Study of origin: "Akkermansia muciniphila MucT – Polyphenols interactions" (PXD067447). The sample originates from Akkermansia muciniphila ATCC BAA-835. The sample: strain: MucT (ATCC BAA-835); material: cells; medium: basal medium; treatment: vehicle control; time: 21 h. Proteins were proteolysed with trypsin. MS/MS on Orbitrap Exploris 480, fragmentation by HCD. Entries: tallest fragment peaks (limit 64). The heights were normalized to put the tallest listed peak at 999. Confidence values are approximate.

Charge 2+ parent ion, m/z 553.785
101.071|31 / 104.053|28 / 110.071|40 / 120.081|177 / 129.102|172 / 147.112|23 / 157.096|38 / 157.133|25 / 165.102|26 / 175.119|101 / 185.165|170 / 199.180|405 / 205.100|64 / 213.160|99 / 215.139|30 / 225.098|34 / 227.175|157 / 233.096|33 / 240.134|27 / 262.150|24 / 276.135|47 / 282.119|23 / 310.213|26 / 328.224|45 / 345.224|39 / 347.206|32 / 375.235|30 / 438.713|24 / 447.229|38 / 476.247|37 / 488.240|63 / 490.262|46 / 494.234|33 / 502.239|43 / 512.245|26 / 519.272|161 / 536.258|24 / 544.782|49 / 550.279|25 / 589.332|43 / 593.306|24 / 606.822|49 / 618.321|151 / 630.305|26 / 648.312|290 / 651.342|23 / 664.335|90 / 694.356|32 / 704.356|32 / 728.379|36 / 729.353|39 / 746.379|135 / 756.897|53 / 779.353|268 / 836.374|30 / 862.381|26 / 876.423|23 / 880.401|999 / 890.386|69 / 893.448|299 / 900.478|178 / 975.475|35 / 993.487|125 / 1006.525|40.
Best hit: LLTMEC[Propionamide]GIR - 90%
Modifications: propionamide on C6
Monoisotopic mass: 1105.5624 Da
Intensity explained: 53%
Bond coverage: 7 of 8
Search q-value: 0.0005
Taxon: Akkermansia muciniphila
Order not shown by the fragments: G7-I8
Explained peaks: 104.053 = imm M; 175.119 = y1; 199.180 = a2; 205.100 = internal-TM-CO; 215.139 = internal-LT; 227.175 = b2; 233.096 = internal-TM; 310.213 = b3-H2O; 328.224 = b3; 345.224 = y3; 488.240 = y8-H2O 2+; 502.239 = y4-NH3; 519.272 = y4; 544.782 = parent-H2O 2+; 630.305 = y5-H2O; 648.312 = y5; 779.353 = y6; 880.401 = y7; 975.475 = y8-H2O; 993.487 = y8